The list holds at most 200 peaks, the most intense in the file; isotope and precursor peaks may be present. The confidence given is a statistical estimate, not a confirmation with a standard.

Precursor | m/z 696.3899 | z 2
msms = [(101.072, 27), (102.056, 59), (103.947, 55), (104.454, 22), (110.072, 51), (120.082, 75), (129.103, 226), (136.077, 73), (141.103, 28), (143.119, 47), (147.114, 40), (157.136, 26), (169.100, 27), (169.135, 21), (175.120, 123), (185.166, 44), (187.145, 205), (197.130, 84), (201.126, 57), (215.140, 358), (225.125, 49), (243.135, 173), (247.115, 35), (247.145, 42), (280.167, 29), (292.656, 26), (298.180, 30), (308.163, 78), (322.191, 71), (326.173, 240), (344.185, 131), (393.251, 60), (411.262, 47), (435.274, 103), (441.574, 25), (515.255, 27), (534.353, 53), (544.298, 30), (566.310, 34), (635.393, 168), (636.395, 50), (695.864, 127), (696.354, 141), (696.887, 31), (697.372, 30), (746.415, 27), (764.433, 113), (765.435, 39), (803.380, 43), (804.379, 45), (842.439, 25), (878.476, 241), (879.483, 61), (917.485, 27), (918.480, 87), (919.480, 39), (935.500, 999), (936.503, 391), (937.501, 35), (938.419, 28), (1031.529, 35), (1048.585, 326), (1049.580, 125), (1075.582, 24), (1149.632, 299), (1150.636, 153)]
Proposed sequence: ELTLGNETVLFR (confidence 0.90)
Formula: C62H102N16O20 | Theoretical neutral mass: 1390.7456 Da | Intensity explained: 70% | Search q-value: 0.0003 | Precursor neutral mass: 1390.765 Da
Marked peaks: y(8) at 935.500 | y(8)+i at 936.503 | a(2) at 215.140 | y(9) at 1048.585 | y(10) at 1149.632 | y(7) at 878.476 | b(3)-18 at 326.173 | b(2) at 243.135 | y(5) at 635.393 | y(10)+i at 1150.636 | b(3) at 344.185 | y(9)+i at 1049.580 | y(1) at 175.120 | y(6) at 764.433 | y(3) at 435.274 | y(8)-17 at 918.480 | immonium F at 120.082 | y(2) at 322.191 | y(7)+i at 879.483 | a(1) at 102.056 | int. TV at 201.126 | y(5)+i at 636.395 | b(2)-18 at 225.125 | y(8)-17+i at 919.480 | y(6)+i at 765.435 | y(8)+2i at 937.501 | y(10)-18(2+) at 566.310 | y(8)-18 at 917.485

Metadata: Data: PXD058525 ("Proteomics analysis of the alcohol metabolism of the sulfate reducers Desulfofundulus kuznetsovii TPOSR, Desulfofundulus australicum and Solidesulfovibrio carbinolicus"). Sample conditions: material: cells; genotype: wild type; treatment: electron donor: methanol; dose: 20 mM; medium: sulfate basal medium with cobalt and vitamin B12; time: mid-exponential phase. Enzymatic digestion was performed using trypsin. Spectra from Orbitrap Exploris 480, fragmentation method HCD.